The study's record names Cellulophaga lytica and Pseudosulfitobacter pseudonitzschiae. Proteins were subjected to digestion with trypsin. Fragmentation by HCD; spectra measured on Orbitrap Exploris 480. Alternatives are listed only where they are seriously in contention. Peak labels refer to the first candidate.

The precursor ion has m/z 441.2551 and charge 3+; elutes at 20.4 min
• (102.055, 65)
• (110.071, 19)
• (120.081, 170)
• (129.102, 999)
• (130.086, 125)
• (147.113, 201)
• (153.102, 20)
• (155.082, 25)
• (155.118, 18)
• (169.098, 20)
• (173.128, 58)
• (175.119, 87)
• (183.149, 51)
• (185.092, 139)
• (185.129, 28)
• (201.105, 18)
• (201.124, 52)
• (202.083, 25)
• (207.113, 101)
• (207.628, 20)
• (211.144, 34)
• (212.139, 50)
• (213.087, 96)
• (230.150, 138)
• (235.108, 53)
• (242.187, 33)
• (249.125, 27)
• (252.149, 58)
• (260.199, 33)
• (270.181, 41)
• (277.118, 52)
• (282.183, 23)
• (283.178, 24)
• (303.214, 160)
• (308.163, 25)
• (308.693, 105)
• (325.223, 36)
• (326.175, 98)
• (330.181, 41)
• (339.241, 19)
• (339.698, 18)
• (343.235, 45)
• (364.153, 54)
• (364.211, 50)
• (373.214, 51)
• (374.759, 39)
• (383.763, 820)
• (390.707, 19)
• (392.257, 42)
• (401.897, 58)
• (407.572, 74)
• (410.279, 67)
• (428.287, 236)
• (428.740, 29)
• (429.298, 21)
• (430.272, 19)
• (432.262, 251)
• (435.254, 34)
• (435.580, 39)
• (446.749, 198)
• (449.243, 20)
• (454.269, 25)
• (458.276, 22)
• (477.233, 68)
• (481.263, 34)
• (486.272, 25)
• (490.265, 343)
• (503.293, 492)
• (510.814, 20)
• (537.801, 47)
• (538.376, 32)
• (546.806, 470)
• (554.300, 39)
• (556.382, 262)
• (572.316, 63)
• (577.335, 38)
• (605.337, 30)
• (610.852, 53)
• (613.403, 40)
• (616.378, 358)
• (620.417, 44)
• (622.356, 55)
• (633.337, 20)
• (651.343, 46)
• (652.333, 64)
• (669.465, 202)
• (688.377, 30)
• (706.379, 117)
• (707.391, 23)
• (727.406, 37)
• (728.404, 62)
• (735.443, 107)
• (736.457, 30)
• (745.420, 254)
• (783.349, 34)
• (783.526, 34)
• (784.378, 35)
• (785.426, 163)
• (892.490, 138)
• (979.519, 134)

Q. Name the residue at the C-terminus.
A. That is arginine (R).

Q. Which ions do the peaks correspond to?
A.
- immonium E, 102.055
- immonium F, 120.081
- int(LS-CO), 173.128
- y1, 175.119
- int(LA), 185.129
- int(LS), 201.124
- int(SF-CO), 207.113
- y3-H2O++, 207.628
- b2-H2O, 212.139
- b2, 230.150
- int(SF), 235.108
- int(KL), 242.187
- int(FE-CO), 249.125
- y4++, 252.149
- int(FE), 277.118
- y2, 303.214
- y5++, 308.693
- b3-H2O, 325.223
- b3, 343.235
- int(SFE), 364.153
- y6-H2O++, 364.211
- y6++, 373.214
- y10+++, 407.572
- precursor-H2O+++, 435.254
- precursor-NH3+++, 435.580
- y7++, 446.749
- int(LSFE), 477.233
- y8-H2O++, 481.263
- y4-NH3, 486.272
- y8++, 490.265
- y4, 503.293
- y9-H2O++, 537.801
- y9++, 546.806
- b5, 577.335
- y10++, 610.852
- y5, 616.378
- b6, 706.379
- y6-H2O, 727.406
- y6, 745.420
- y7, 892.490
- y8, 979.519

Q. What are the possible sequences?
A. TKLSFELAEKR
Posterior probability: 99%